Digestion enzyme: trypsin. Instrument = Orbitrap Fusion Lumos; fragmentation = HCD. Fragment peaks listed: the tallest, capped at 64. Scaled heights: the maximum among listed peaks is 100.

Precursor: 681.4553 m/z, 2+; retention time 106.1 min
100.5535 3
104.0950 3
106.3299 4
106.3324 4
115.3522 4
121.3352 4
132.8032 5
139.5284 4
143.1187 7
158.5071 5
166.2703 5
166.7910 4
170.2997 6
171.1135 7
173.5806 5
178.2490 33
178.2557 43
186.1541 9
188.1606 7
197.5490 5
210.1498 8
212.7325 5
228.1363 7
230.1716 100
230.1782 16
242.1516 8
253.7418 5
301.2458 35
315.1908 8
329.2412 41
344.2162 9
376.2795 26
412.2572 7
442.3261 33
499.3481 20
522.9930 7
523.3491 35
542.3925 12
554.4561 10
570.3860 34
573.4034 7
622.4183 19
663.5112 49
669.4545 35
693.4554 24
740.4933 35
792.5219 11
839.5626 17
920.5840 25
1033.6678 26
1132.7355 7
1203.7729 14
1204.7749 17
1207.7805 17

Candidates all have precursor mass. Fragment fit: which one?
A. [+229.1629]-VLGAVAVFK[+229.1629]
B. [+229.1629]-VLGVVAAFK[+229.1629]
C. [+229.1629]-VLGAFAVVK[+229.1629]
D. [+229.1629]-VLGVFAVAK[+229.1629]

A fits best.

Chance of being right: 99%
Fragment ions: tag ion (230.1716), b1 (329.2412), b5 (669.4545), b6 (740.4933), a1 (301.2458), y2 (523.3491), b4 (570.3860), b2 (442.3261), y1 (376.2795), y8 (1033.6678), y7 (920.5840), y4 (693.4554), b3 (499.3481), y3 (622.4183), b7 (839.5626), a4 (542.3925), y5 (792.5219), internal-LGA (242.1516), internal-LG-CO (143.1187), internal-GAV (228.1363), internal-LG (171.1135)